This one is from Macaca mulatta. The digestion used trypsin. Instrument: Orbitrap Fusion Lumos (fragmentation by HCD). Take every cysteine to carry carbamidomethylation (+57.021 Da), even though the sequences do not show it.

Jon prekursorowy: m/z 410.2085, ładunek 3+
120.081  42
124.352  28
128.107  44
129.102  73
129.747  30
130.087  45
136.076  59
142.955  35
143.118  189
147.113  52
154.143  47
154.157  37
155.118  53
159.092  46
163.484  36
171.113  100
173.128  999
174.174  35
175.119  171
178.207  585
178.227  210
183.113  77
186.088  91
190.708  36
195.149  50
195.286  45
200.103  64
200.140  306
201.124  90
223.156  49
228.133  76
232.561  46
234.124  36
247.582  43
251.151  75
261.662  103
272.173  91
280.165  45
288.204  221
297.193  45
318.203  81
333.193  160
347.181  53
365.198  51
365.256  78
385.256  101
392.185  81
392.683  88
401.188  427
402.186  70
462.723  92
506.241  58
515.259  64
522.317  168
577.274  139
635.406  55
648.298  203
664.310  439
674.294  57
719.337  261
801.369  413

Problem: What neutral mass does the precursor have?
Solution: Subtract 1.00728 from the m/z and multiply the result by 3: 1227.604 Da.

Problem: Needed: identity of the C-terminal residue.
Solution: It is arginine (R).

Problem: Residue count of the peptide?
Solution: 10 residues long.

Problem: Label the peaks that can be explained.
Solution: 175.119 y1 +R, 288.204 y2 +L, 577.274 y4 +CE, 664.310 y5 +S, 801.369 y6 +H, 401.188 y6²⁺, 201.124 b2 +SL, 392.185 y6-H2O²⁺, 506.241 y8-NH3²⁺, 183.113 b2-H2O, 173.128 a2, 200.140 LN-CO internal, 223.156 IH-CO internal, 228.133 LN internal, 251.151 IH internal

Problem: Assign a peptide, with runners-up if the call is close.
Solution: SLNIHSCELR (secure, 99%)

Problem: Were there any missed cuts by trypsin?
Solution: No site was missed.

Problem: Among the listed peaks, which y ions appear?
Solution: y1, y2, y4, y5 and y6.

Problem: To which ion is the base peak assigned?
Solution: Ion a2 is the peak at m/z 173.128: the first 2 residues (SL), charge 1+, minus CO.